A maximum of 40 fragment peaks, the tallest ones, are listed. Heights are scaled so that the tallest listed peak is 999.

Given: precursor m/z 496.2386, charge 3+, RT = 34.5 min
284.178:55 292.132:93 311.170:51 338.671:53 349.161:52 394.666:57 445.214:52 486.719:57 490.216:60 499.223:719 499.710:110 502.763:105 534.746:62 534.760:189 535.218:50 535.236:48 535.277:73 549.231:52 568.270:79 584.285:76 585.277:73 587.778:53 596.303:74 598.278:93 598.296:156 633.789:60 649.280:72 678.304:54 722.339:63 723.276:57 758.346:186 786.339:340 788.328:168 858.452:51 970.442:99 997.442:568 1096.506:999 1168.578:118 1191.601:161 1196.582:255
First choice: MRVM[Oxidation]DHPNVVC[Carbamidomethyl]L
P(correct): 70%
Other candidates: M[Oxidation]RVMDHPNVVC[Carbamidomethyl]L [30%]
The fragments leave the site open.
Precursor neutral mass: 1485.694 Da
Assigned peaks, taking the likeliest candidate: y2 (292.132), PNV internal (311.170), HPN internal (349.161), b8-18^2 (490.216), b8^2 (499.223), b10^2 (598.296), b5 (649.280), b11^2 (678.304), b6-64 (722.339), a6 (758.346), b6 (786.339), b8 (997.442), b9 (1096.506)

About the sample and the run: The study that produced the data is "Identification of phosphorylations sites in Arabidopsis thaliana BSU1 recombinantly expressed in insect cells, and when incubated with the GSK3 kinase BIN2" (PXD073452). Species sampled: Arabidopsis thaliana. The peptides result from digestion with chymotrypsin.